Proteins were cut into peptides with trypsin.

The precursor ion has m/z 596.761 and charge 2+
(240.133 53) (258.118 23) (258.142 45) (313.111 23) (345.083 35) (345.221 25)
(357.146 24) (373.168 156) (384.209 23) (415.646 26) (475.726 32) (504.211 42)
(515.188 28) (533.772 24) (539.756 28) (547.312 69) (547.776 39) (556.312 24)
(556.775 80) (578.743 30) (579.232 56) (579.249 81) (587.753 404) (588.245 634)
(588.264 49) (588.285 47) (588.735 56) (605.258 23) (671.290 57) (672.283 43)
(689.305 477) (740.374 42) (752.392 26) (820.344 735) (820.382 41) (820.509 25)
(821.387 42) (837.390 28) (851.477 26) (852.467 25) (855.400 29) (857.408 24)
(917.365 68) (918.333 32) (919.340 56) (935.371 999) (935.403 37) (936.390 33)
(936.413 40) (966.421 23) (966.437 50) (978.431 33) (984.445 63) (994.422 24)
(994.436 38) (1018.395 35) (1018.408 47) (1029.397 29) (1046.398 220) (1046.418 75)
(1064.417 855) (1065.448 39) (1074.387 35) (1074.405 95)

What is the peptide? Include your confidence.
KEDMTY(+79.97)AVR, probability 99%

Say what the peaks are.
345.221 (y(3)), 588.245 (y(4)), 689.305 (y(5)), 820.344 (y(6)), 935.371 (y(7)), 1064.417 (y(8)), 258.142 (b(2)), 373.168 (b(3)), 504.211 (b(4)), 605.258 (b(5)), 919.340 (b(7)), 1018.395 (b(8)), 671.290 (y(5)-18), 672.283 (y(5)-17), 917.365 (y(7)-18), 918.333 (y(7)-17), 1046.398 (y(8)-18), 240.133 (b(2)-18), 415.646 (b(6)-18^2+), 547.776 (precursor-98^2+), 587.753 (precursor-18^2+), 345.083 (int(TY(+79.97))), 515.188 (int(TY(+79.97)AV))

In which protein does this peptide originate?
Serine/arginine-rich splicing factor 1 (SRSF1, Q07955), residues 165 to 173.